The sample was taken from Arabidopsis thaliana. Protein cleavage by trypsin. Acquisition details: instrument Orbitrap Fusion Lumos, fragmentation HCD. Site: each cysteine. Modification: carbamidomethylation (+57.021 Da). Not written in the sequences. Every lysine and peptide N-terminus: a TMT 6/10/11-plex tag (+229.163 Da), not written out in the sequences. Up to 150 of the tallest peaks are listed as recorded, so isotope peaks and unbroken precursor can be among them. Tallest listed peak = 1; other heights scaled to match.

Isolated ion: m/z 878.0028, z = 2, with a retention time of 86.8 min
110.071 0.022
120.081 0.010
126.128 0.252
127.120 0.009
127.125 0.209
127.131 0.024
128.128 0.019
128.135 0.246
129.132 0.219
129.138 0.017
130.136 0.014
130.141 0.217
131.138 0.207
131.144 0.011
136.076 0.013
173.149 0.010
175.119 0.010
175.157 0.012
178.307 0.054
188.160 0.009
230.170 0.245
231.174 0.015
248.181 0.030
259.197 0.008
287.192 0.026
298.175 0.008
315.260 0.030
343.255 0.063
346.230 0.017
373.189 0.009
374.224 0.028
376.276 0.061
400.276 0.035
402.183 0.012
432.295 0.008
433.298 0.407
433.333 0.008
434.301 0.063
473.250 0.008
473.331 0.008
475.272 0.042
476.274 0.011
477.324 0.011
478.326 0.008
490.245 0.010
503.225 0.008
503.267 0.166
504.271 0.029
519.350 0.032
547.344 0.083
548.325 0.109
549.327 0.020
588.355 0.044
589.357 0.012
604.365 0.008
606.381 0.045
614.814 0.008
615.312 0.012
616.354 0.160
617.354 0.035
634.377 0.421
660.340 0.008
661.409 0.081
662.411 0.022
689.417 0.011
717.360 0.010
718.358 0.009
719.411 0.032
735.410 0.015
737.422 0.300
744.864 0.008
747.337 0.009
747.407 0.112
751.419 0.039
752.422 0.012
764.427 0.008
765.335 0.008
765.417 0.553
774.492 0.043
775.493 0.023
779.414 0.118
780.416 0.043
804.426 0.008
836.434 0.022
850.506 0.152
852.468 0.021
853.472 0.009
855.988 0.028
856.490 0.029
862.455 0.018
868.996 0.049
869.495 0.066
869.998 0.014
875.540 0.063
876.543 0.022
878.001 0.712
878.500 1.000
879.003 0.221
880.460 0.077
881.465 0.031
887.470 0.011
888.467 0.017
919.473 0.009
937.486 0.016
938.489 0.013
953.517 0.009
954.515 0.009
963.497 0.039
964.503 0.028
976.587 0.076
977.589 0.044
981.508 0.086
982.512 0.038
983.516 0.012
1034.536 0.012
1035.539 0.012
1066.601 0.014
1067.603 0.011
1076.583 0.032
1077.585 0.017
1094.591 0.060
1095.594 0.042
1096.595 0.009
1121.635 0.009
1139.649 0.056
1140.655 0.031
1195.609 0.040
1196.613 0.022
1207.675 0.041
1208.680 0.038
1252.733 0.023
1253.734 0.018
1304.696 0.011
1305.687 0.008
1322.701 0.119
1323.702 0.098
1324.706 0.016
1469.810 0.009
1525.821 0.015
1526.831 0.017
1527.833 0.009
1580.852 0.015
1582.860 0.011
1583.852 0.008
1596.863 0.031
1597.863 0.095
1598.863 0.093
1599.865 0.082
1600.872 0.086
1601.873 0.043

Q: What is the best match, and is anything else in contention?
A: GSELYTTLIDGK
Chance of being right: 99%

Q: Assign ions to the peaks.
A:
ion	m/z
tag reporter	126.128
tag reporter	127.120
tag reporter	127.125
tag reporter	127.131
tag reporter	128.128
tag reporter	128.135
tag reporter	129.132
tag reporter	129.138
tag reporter	130.136
tag reporter	130.141
tag reporter	131.138
tag reporter	131.144
immonium Y	136.076
cleaved tag	230.170
cleaved tag 13C	231.174
a1	259.197
b1	287.192
a2	346.230
b2	374.224
y1	376.276
y2	433.298
y2 13C	434.301
a3	475.272
a3 13C	476.274
b3	503.267
b3 13C	504.271
y3	548.325
y3 13C	549.327
a4	588.355
a4 13C	589.357
b4	616.354
b4 13C	617.354
y4	661.409
y4 13C	662.411
a5	751.419
a5 13C	752.422
y5	774.492
y5 13C	775.493
b5	779.414
b5 13C	780.416
a6	852.468
a6 13C	853.472
b6-H2O	862.455
precursor-H2O++	868.996
precursor-NH3++	869.495
precursor-NH3++ 13C	869.998
y6	875.540
y6 13C	876.543
precursor++	878.001
precursor++ 13C	878.500
precursor++ 13C2	879.003
b6	880.460
b6 13C	881.465
a7	953.517
a7 13C	954.515
b7-H2O	963.497
b7-H2O 13C	964.503
y7	976.587
y7 13C	977.589
b7	981.508
b7 13C	982.512
b7 13C2	983.516
a8	1066.601
a8 13C	1067.603
b8-H2O	1076.583
b8-H2O 13C	1077.585
b8	1094.591
b8 13C	1095.594
b8 13C2	1096.595
y8-H2O	1121.635
y8	1139.649
y8 13C	1140.655
b9	1207.675
b9 13C	1208.680
y9	1252.733
y9 13C	1253.734
b10-H2O	1304.696
b10	1322.701
b10 13C	1323.702
b10 13C2	1324.706

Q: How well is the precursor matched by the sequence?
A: Theoretical m/z 878.0007; mass error +2.4 ppm.

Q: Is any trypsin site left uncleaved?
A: There are none.